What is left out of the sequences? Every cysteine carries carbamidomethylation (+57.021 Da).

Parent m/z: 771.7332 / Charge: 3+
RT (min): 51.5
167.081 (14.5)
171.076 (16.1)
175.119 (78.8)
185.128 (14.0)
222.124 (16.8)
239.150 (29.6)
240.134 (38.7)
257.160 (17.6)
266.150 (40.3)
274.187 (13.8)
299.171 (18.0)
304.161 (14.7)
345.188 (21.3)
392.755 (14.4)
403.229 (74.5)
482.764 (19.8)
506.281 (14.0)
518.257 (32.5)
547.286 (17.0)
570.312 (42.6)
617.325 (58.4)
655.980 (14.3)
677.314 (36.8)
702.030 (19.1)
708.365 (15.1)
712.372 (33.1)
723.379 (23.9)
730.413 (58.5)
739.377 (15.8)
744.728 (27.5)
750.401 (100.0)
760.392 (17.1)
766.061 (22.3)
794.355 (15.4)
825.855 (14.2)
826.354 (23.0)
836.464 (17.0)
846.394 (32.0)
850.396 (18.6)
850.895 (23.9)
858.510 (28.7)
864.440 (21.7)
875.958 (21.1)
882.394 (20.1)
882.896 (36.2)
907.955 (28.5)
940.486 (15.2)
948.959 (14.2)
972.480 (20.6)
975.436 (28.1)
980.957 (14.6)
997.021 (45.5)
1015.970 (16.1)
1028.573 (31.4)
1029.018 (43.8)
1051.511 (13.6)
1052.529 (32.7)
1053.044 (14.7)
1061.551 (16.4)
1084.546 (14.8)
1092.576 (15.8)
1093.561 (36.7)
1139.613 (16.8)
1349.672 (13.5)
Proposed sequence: KQLESHLQEQSM[Oxidation]KLVDVER (high)
Mods: oxidation on M12; Calculated mass: 2312.1794 Da; Bonds covered: 16 of 18; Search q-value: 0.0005; Observed mass: 2312.178 Da; Order not fixed by the main ion series: K1-Q2, S11-M12
Peak identities:
  175.119 y1
  304.161 y2
  403.229 y3
  518.257 y4
  617.325 y5
  730.413 y6
  858.510 y7
  1092.576 y9
  1349.672 y11
  739.377 y12++
  864.440 y14++
  907.955 y15++
  972.480 y16++
  1029.018 y17++
  257.160 b2
  723.379 b6
  836.464 b7
  482.764 b8++
  1093.561 b9
  547.286 b9++
  1028.573 y9-CH4SO
  875.958 y15-CH4SO++
  997.021 y17-CH4SO++
  1084.546 y18-NH3++
  239.150 b2-H2O
  240.134 b2-NH3
  750.401 precursor-CH4SO+++
  766.061 precursor-NH3+++

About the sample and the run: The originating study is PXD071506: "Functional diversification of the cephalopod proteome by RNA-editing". Species listed for the study: Homo sapiens and Doryteuthis pealeii. Multi-protease digestion for abundance proteomics, phosphopeptide enrichment, and solvent-shift protein stability assays; LC-MS/MS on an Orbitrap Exploris 480. Digestion of the proteins employed trypsin. Which instrument and fragmentation? Orbitrap Exploris 480 and HCD.